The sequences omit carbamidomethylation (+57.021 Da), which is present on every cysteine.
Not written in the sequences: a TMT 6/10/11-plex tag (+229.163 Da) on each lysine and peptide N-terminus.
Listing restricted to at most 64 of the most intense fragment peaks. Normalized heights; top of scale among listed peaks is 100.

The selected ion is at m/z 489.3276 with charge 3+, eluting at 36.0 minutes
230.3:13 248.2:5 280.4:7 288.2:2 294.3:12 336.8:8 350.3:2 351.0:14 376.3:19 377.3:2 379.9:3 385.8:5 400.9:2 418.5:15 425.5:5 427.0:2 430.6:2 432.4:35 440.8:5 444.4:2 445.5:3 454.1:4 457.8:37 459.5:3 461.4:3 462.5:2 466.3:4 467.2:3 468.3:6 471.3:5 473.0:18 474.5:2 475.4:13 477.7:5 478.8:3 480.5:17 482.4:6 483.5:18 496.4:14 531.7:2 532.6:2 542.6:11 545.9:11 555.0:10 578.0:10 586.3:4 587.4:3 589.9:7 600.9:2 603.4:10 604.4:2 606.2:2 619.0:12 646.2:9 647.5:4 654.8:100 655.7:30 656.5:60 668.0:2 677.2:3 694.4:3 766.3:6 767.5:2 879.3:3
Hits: {"KSFLGVK": "60%", "KSFIGVK": "15%"}
These differ only by I and L, which have the same mass.
Annotation for the first candidate: b1^2+ = 294.3, y1 = 376.3, y1 isotope = 377.3, y2 = 475.4, prec-H2O^3+ = 483.5, b5^2+ = 496.4, b6^2+ = 545.9, b2-H2O = 656.5

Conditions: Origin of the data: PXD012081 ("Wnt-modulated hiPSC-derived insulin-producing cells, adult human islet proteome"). Organism: Homo sapiens. Sample conditions: run type: fraction series; material: hiPSC-derived pancreatic endocrine cells and adult pancreatic islets (mixed in TMT pool); extract: basic pH reversed-phase peptide fraction. Protein cleavage by trypsin. Mass spectrometer Orbitrap Fusion, fragmentation CID. Low-resolution MS/MS; allow 0.5 m/z on fragment masses.